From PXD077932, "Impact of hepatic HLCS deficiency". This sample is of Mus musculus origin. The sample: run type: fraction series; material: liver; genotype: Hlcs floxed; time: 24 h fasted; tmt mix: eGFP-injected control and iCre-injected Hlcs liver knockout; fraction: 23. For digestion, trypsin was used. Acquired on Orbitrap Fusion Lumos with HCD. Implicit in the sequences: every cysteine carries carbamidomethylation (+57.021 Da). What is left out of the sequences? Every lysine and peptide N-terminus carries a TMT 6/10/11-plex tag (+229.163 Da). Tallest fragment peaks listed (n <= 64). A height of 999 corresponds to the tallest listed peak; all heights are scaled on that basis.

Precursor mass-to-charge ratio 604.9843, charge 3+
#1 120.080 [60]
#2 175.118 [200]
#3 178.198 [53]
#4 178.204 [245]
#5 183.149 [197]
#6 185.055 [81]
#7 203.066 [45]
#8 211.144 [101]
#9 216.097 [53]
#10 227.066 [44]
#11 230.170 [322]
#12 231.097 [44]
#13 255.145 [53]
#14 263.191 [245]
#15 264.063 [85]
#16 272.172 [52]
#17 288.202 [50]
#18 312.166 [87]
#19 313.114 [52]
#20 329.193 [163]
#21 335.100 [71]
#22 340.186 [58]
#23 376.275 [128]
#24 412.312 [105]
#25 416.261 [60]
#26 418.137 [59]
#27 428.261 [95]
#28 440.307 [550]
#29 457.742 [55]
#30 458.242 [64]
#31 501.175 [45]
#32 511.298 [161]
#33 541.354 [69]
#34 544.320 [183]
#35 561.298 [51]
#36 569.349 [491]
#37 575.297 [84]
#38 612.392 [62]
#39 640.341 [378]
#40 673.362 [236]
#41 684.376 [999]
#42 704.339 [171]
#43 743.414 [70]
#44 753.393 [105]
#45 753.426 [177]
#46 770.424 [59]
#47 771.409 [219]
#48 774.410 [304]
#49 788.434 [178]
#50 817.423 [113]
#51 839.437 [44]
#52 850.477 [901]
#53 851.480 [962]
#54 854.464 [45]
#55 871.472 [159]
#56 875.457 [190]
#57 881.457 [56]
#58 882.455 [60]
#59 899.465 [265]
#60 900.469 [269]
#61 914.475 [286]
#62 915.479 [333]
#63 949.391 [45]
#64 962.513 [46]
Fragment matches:
175.118 → y1 +R
272.172 → y2 +P
329.193 → y3 +G
428.261 → y4 +V
575.297 → y5 +M[Oxidation]
704.339 → y6 +E
817.423 → y7 +L
914.475 → y8 +P
457.742 → y8^2
440.307 → b2 +PL
569.349 → b3 +E
684.376 → b4 +D
771.409 → b5 +S
899.465 → b6 +Q
255.145 → y2-NH3
312.166 → y3-NH3
511.298 → y5-CH4SO
640.341 → y6-CH4SO
753.426 → y7-CH4SO
850.477 → y8-CH4SO
753.393 → b5-H2O
881.457 → b6-H2O
412.312 → a2
541.354 → a3
743.414 → a5
871.472 → a6
340.186 → int. PLE
230.170 → intact tag
458.242 → y8^2 M+1
851.480 → y8-CH4SO M+1
882.455 → b6-H2O M+1
900.469 → b6 M+1
915.479 → y8 M+1
Peptide: PLEDSQPLEM[Oxidation]VGPR
Confidence in the match: 99%
Mods: oxidation on M10
Molecular formula: C75[13C]4H130N19[15N]O26S
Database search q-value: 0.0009
Protein: Inter-alpha-trypsin inhibitor heavy chain H1 (Itih1, Q61702)
Residues: 624-637
Measured neutral mass: 1811.931 Da
Order not fixed by the main ion series: P1-L2